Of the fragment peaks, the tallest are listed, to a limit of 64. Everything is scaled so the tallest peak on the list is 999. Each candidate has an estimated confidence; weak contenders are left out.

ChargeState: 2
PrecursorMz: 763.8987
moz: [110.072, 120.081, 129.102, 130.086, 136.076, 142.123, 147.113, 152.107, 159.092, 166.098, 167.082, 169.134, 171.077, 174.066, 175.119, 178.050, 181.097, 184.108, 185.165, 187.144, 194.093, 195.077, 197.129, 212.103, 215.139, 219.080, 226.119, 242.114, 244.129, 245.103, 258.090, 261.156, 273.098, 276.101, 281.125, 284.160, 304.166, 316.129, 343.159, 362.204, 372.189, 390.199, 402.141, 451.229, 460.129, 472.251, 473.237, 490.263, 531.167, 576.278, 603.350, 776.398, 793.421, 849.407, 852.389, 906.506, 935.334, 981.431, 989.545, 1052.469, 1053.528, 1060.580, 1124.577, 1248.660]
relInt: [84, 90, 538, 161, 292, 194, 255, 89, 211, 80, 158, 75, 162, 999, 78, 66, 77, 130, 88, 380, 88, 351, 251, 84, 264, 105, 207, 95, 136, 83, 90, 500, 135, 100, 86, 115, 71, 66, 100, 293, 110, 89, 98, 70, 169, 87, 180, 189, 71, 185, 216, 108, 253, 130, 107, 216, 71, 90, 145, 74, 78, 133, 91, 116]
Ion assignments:
147.113	y(1)
261.156	y(2)
362.204	y(3)
490.263	y(4)
603.350	y(5)
793.421	y(6)
906.506	y(7)
1124.577	y(9)
215.139	b(2)
129.102	y(1)-18
130.086	y(1)-17
244.129	y(2)-17
472.251	y(4)-18
473.237	y(4)-17
776.398	y(6)-17
989.545	y(8)-64
1060.580	y(9)-64
1248.660	y(11)-64
197.129	b(2)-18
284.160	b(3)-18
187.144	a(2)
159.092	immonium W
ID: LTSTAM(ox)LW(kyn)LQTNK (confidence 90%)
PTMs: oxidation on M6 and oxidation to kynurenine on W8
Calculated mass: 1525.7810 Da
Error: +1.2 ppm
Bonds covered: 9 of 12
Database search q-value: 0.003
Measured neutral mass: 1525.783 Da

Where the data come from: Species in the dataset: Spodoptera frugiperda and Trichoplusia ni. Sample details: strain: Sf21; material: cells; extract: tryptic peptides, high pH reversed-phase prefractionated; method: MaxQuant Andromeda peak list, HCD FTMS. The digestion used trypsin. Processing: isotope clusters collapsed and converted to charge 1; other peaks left as measured.